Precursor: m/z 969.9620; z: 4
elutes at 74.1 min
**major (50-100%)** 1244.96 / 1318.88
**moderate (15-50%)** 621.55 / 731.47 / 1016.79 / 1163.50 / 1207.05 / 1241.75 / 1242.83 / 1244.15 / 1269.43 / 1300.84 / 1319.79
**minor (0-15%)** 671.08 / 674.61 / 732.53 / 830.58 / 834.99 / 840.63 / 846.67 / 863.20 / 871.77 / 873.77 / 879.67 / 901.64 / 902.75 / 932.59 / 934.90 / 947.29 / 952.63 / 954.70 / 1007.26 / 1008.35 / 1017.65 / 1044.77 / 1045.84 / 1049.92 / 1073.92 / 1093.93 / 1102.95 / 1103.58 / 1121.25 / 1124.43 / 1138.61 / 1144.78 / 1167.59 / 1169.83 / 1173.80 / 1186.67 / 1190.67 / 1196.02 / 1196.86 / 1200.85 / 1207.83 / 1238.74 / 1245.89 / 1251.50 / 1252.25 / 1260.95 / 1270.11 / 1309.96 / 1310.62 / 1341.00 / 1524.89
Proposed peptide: DGSTWTTIATGVSNENKYYDWM[+15.9949]VPQDAVGDSVLIK
ID confidence: fairly high, 90%
Modifications: oxidation on M22 | Calculated mass: 3875.8200 Da | Precursor error: -0.3 ppm | Matched intensity: 45% | Bonds covered: 12 of 34 | Observed mass: 3875.819 Da
Fragment ions:
y6 674.61
y7 731.47
y8 830.58
y9 901.64
y10 1016.79
y11 1144.78
y12 1241.75
y12++ 621.55
y13++ 671.08
y22++ 1300.84
y32+++ 1207.05
b12 1190.67
b20++ 1102.95
b22++ 1269.43
b23++ 1318.88
y7 isotope 732.53
y9 isotope 902.75
y10 isotope 1017.65
y12 isotope 1242.83

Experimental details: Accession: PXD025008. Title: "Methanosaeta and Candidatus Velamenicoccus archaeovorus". Conditions of this sample: run type: fraction series; organism: Methanosaeta and Candidatus Velamenicoccus archaeovorus (enrichment culture); material: cells; medium: methanogenic medium with limonene as carbon source; extract: 10 000 S pellet (10kS cells); fraction: gel slice 01. Protein cleavage by trypsin. Spectra from LTQ Orbitrap Velos, fragmentation method CID. Fragments were measured at unit resolution, so match them within 0.5 m/z.